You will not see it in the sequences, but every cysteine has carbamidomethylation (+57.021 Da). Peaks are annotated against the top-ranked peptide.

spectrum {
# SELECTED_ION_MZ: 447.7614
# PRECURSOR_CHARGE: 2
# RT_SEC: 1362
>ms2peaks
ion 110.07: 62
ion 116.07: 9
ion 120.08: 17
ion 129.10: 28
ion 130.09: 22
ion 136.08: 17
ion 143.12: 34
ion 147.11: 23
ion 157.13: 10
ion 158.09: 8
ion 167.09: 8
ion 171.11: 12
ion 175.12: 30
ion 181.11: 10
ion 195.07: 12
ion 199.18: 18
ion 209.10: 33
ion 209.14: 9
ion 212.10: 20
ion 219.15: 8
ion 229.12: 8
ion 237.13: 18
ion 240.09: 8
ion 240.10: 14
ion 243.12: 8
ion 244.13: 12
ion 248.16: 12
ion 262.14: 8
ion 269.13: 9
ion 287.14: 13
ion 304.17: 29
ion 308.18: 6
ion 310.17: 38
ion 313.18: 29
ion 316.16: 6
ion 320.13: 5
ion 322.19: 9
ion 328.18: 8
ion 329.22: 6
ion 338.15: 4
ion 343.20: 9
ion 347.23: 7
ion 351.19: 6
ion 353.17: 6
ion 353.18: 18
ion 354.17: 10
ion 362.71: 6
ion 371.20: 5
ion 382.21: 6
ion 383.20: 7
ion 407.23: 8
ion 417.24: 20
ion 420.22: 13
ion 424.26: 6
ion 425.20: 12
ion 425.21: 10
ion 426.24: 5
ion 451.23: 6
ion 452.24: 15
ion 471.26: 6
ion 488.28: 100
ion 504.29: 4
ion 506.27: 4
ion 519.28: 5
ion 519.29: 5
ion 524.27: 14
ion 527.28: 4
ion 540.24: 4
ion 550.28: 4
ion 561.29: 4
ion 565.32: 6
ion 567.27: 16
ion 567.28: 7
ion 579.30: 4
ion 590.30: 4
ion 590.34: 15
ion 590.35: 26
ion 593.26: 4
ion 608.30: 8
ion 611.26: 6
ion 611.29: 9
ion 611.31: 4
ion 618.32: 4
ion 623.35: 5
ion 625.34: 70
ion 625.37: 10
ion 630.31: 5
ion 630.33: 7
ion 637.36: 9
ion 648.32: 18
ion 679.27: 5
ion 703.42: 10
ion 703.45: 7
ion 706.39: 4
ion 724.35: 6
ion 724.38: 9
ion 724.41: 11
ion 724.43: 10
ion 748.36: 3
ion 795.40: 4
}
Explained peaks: 175.12 (y1), 417.24 (y3), 488.28 (y4), 625.34 (y5), 313.18 (y5++), 724.41 (y6), 362.71 (y6++), 171.11 (b2), 407.23 (b4), 158.09 (y1-NH3), 471.26 (y4-NH3), 304.17 (y5-H2O++), 706.39 (y6-H2O), 143.12 (a2), 322.19 (int HAL), 451.23 (int HALE), 110.07 (imm(H))
Candidates, best first:
* GLVHALER | highly likely
Modifications: none
Precursor error: -0.1 ppm
Organism: Mus musculus

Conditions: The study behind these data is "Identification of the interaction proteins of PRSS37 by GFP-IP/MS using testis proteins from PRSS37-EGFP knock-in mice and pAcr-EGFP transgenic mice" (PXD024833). The sample was prepared from Mus musculus. Enzyme: trypsin. MS instrument: TripleTOF 5600.